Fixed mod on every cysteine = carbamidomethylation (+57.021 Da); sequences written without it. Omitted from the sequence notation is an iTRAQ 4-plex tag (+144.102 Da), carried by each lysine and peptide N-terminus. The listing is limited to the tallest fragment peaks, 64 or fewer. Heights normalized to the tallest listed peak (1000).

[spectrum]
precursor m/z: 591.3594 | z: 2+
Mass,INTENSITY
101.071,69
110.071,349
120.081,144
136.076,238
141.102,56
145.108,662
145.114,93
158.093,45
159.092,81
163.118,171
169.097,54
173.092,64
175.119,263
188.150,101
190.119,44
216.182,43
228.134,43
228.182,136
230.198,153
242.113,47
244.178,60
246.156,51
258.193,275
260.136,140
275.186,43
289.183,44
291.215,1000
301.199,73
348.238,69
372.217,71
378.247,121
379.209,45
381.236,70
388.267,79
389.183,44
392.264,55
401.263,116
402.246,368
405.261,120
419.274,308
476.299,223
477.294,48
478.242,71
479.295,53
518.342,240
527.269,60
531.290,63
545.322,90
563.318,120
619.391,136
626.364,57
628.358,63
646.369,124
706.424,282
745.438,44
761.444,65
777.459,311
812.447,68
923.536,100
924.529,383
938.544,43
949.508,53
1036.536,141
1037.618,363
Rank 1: LFASTVQK (99%)
Formula: C49[13C]6H92N12[15N]2O14 | Precursor error: -1.4 ppm | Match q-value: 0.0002 | Observed mass: 1180.704 Da
Explained peaks:
* 291.215 = y1
* 419.274 = y2
* 518.342 = y3
* 619.391 = y4
* 706.424 = y5
* 777.459 = y6
* 924.529 = y7
* 258.193 = b1
* 405.261 = b2
* 476.299 = b3
* 401.263 = y2-H2O
* 402.246 = y2-NH3
* 545.322 = b4-H2O
* 646.369 = b5-H2O
* 745.438 = b6-H2O
* 230.198 = a1
* 228.134 = int. VQ
* 101.071 = Imm-Q
* 120.081 = Imm-F
* 145.108 = whole tag

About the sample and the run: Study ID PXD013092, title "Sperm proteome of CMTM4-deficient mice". organism=Mus musculus. Sample details: material: sperm; itraq mix: Cmtm4 knockout and wild type. Cleavage enzyme: trypsin. Recorded on Q Exactive.